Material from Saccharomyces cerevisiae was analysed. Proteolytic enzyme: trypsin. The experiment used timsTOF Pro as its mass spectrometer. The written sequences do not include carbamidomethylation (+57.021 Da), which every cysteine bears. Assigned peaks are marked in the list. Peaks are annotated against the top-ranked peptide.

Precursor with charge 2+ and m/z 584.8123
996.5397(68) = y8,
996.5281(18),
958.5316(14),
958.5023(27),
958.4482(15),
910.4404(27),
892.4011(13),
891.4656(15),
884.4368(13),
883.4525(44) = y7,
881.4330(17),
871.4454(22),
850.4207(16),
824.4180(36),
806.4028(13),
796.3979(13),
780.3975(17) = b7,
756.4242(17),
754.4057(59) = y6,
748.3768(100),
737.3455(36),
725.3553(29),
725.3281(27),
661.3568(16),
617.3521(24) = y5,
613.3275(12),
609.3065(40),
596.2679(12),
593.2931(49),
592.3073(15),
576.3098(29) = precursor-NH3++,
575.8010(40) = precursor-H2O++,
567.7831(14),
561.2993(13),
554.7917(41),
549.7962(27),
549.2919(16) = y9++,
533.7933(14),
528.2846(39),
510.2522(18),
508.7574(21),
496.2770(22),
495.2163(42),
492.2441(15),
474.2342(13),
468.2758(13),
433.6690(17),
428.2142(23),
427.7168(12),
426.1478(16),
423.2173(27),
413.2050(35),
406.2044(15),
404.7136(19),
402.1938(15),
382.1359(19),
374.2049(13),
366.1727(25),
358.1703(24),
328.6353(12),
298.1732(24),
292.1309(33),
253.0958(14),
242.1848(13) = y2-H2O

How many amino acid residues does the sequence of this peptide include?
Number of residues: 10.

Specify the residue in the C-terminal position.
K, lysine.

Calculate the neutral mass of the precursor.
1167.610 Da, found by subtracting 1.00728 from the m/z and multiplying the difference by 2.

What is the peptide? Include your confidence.
ATLEHDLEIK
How sure: very strong, 99%

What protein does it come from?
2-hydroxy-palmitic acid dioxygenase MPO1 (MPO1, P25338), residues 156 to 165.

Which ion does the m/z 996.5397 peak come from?
m/z 996.5397 corresponds to y8, i.e. the last 8 residues (LEHDLEIK), charge 1+.